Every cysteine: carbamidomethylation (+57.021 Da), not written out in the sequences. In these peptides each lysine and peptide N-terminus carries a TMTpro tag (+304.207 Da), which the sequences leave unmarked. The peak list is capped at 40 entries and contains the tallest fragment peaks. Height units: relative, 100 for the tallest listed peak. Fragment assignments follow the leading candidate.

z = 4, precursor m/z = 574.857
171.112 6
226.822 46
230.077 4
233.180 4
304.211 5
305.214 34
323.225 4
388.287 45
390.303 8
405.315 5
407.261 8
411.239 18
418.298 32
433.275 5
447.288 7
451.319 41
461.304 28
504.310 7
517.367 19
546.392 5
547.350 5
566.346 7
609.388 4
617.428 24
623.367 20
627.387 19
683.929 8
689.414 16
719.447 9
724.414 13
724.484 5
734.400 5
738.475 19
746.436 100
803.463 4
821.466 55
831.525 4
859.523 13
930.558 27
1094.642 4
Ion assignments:
* 171.112 = int GI
* 230.077 = int GDG
* 305.214 = whole tag
* 390.303 = a1
* 411.239 = y5(2+)
* 418.298 = b1
* 451.319 = y1
* 517.367 = b2
* 546.392 = a3
* 566.346 = y2
* 617.428 = int AIK
* 623.367 = y3
* 627.387 = y6(2+)
* 683.929 = y7(2+)
* 689.414 = b4
* 719.447 = y8(2+)
* 724.414 = y4
* 738.475 = b9(2+)
* 746.436 = b5
* 803.463 = y5-H2O
* 821.466 = y5
* 831.525 = a6
* 859.523 = b6
* 930.558 = b7
Peptide call: IVGDGIAIKPTGN(deam)K, 99%
Modifications: deamidation on N13
Monoisotopic mass: 2295.3984 Da
Intensity explained: 73%
Bond coverage: 12 of 13
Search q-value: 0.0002
Neutral mass: 2295.399 Da

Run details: For digestion, trypsin was used. The instrument in this experiment was Orbitrap Fusion Lumos.